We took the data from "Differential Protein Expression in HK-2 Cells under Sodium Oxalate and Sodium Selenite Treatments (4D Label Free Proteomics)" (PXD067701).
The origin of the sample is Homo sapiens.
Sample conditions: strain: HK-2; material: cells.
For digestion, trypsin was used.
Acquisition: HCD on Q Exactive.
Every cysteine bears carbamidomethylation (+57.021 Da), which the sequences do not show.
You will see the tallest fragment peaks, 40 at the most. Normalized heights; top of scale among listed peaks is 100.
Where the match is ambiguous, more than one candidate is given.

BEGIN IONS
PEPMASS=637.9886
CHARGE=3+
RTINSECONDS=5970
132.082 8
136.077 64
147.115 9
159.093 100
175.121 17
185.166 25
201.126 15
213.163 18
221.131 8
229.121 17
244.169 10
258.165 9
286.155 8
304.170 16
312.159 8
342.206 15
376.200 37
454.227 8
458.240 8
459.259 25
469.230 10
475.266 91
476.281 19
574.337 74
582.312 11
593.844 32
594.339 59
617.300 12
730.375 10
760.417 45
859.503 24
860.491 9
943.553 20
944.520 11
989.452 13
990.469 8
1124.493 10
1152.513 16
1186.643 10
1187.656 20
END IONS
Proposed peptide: YPDVAALSDGYWVVSNR
Assignment confidence: secure, 99%
Modified residues: none | Formula: C87H126N22O27 | Theoretical neutral mass: 1910.9163 Da | Precursor mass error: +14.5 ppm | Cleavages seen: 8 of 16 | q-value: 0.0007 | Precursor neutral mass: 1910.944 Da | Residues whose order the peaks leave open: Y1-A6, S8-G10, S15-N16
What each peak is: 159.093 imm. W; 475.266 y4; 574.337 y5; 136.077 imm. Y; 760.417 y6; 376.200 y3; 175.121 y1; 1152.513 b11; 201.126 int(LS); 989.452 b10; 617.300 b6; 730.375 b7; 312.159 int(PDV); 286.155 int(WV); 458.240 y4-NH3